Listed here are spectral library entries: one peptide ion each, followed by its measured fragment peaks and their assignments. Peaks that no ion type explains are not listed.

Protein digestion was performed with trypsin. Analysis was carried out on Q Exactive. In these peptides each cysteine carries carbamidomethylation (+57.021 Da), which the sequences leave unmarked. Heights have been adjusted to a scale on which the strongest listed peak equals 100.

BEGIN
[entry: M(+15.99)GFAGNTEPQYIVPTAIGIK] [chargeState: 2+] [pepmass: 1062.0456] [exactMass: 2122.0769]
#mass/charge;int;Ion
147.113;7;y1
205.064;20;b2
226.119;15;int. PQ
252.134;4;int. PTA-H2O
270.145;7;int. PTA
273.120;3;int. GNT
288.134;4;b3-CH4SO
317.218;25;y3
324.137;7;a3
352.132;39;b3
389.182;5;int. PQY
423.169;5;b4
430.302;11;y4
501.341;4;y5
502.266;11;int. PQYI
553.336;6;int. PTAIGI
577.207;4;b6-NH3
601.334;13;int. PQYIV
699.440;100;y7
798.507;25;y8
806.315;3;b8-H2O
911.590;14;y9
1074.653;5;y10
1299.768;81;y12
1428.807;11;y13
1700.926;5;y16
END
Confidence: 0.99

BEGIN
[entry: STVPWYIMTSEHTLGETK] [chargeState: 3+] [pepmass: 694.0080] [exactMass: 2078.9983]
#mass/charge;int;Ion
147.113;67;y1
159.092;50;W immonium
161.092;14;a2
171.077;90;b2-H2O
189.087;55;b2
248.161;73;y2
270.145;56;b3-H2O
434.225;30;y4
447.203;100;int. PWY
547.309;12;y5
560.287;13;int. PWYI
648.357;29;y6
785.414;31;y7
914.459;9;y8
1001.490;35;y9
1102.536;42;y10
1215.565;12;y11-H2O
1233.577;52;y11
1346.665;36;y12
1509.725;35;y13
END
Confidence: 0.99